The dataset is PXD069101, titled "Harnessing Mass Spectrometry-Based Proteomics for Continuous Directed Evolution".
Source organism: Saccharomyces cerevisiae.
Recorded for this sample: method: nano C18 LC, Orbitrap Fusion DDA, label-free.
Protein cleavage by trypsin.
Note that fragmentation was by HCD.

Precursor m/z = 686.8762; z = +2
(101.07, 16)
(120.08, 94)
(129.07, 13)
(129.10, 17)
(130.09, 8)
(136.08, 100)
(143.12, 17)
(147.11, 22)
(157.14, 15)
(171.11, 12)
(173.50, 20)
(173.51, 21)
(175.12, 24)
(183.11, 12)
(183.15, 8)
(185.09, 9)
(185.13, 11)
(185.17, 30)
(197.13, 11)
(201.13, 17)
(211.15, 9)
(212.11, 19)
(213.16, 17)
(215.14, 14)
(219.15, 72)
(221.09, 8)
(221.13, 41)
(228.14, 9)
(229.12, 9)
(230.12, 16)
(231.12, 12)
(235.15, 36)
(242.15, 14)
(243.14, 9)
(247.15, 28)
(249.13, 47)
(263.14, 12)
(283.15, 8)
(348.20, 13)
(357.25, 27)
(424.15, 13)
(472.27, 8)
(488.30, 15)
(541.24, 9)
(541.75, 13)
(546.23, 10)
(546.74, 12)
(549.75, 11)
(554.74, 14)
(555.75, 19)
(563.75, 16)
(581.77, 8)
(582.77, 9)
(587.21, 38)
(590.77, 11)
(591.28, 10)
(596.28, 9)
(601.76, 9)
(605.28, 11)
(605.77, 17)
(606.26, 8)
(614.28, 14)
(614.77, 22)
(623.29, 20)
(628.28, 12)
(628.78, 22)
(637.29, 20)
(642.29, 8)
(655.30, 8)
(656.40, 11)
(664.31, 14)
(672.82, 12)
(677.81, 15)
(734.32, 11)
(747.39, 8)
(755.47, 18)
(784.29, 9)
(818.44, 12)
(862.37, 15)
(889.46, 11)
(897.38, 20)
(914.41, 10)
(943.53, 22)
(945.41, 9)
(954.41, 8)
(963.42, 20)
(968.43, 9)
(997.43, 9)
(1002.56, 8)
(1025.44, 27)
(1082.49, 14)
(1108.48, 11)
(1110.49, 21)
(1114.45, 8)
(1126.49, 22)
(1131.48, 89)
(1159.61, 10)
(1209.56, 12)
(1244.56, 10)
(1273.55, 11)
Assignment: LEQALAQMPIMK (fairly high)
Mods: none
Formula: C60H105N15O17S2
Monoisotopic mass: 1371.7254 Da
Intensity explained: 7%
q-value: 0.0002
Protein match: Glutathione-specific gamma-glutamylcyclotransferase (GCG1, P32656)
Residues: 200-211
Neutral mass: 1371.738 Da
Residues whose order the peaks leave open: L1-E2, A4-L5, Q7-M8, P9-M11
Matched peaks:
- 147.11: y(1)
- 488.30: y(4)
- 747.39: y(6)
- 818.44: y(7)
- 1002.56: y(9)
- 243.14: b(2)
- 129.10: y(1)-H2O
- 130.09: y(1)-NH3
- 215.14: a(2)
- 101.07: imm(Q)